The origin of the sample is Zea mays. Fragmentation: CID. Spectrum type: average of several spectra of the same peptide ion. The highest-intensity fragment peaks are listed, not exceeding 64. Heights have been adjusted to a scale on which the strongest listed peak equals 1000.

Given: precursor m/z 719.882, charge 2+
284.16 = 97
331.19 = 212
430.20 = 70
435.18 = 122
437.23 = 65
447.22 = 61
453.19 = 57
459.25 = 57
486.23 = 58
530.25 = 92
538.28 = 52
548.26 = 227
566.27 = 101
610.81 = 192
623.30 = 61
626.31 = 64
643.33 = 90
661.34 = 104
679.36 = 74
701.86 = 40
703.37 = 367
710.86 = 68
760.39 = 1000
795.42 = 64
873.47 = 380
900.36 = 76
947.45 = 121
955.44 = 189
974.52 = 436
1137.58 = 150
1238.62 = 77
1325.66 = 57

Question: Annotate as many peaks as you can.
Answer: y3 +PSK 331.19, y4 +Q 459.25, y6 +PF 703.37, y7 +G 760.39, y8 +I 873.47, y9 +T 974.52, y10 +Y 1137.58, y11 +T 1238.62, y12 +S 1325.66, b5 566.27, b6 +I 679.36, y11-H2O^2 610.81, b3-H2O 284.16, b4-H2O 447.22, b5-H2O 548.26, b6-H2O 661.34, a5 538.28, p-H2O^2 710.86, internal GPFQ 430.20, internal STYT 453.19

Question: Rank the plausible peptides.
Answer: ISTYTIGPFQPSK - 0.99

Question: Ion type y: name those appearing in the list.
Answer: y3, y4, y6, y7, y8, y9, y10, y11 and y12.

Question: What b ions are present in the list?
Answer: b5 and b6.